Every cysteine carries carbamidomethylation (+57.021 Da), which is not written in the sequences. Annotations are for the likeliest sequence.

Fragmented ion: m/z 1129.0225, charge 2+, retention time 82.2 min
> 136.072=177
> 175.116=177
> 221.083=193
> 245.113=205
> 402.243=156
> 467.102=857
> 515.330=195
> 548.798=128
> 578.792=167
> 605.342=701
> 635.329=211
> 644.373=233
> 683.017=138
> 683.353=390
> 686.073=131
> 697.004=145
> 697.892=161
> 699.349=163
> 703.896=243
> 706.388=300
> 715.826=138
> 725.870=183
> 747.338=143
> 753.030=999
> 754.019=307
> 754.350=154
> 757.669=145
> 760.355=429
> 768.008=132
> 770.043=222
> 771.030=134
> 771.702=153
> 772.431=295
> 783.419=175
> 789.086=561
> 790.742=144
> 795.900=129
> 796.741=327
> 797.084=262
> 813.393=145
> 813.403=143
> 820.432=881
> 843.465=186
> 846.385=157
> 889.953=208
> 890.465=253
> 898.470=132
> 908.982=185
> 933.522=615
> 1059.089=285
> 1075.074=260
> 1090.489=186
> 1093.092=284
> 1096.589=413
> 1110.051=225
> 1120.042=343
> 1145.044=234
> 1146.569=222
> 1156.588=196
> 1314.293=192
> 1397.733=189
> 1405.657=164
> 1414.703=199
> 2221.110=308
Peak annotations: 175.116 y1 +R, 402.243 y3 +IN, 515.330 y4 +I, 644.373 y5 +E, 772.431 y6 +Q, 843.465 y7 +A
Best hit: VDFSIEDFSQDMAQEIINR (0.90)
Modified residues: none
Chemical formula: C97H149N25O35S
Mass error: -2.8 ppm
Share of listed intensity explained: 7%
Protein: Threonyl-and alanyl-tRNA synthetase second additional domain (CPM_0289, A0A1N5SQK9)
Residues: 132-150
Taxon: Cuniculiplasma divulgatum

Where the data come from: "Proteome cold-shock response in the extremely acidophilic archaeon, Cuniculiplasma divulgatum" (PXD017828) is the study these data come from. Sampled organism(s): Cuniculiplasma divulgatum. Recorded for this sample: strain: S5 (JCM 30642T); material: cells; medium: modified DSMZ medium 88. Enzyme used for proteolysis: trypsin.